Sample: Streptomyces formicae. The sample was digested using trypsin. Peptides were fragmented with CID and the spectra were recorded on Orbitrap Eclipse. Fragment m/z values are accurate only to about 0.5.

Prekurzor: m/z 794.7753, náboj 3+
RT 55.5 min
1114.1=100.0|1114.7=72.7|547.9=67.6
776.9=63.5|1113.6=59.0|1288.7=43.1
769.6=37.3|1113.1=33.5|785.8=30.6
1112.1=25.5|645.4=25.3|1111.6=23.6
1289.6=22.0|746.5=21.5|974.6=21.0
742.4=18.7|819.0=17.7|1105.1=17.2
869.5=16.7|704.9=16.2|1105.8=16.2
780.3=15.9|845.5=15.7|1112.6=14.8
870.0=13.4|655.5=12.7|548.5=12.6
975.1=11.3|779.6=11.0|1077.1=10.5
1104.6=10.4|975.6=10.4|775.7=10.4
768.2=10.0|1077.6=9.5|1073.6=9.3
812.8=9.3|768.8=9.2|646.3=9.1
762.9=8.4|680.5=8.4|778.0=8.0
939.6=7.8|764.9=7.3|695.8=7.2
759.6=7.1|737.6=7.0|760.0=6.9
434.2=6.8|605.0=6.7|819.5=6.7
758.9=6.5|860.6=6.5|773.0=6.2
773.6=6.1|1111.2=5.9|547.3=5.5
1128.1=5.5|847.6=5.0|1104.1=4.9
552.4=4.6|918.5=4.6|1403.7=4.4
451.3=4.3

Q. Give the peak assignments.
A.
y7	645.4
y8	746.5
y9	845.5
y10	974.6
y11	1073.6
y14	1288.7
y15	1403.7
y17^2	975.1
b1	434.2
b2	547.3
b4^2	547.9
b6^2	605.0
b7^2	655.5
b8^2	704.9
b9^2	769.6
b10^2	819.0
b11^2	869.5
b17^2	1105.1
b4-NH3	1077.6
b11-H2O^2	860.6
y7+i	646.3
y14+i	1289.6

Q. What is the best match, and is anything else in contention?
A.
- (+304.21)-ELK(+304.21)DGGTVEVTPTSAGGR (confidence 0.99)

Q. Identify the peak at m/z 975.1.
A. m/z 975.1 is labelled y17^2, which refers to the last 17 residues (LKDGGTVEVTPTSAGGR), charge 2+.

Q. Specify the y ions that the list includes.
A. y7, y8, y9, y10, y11, y14, y15 and y17.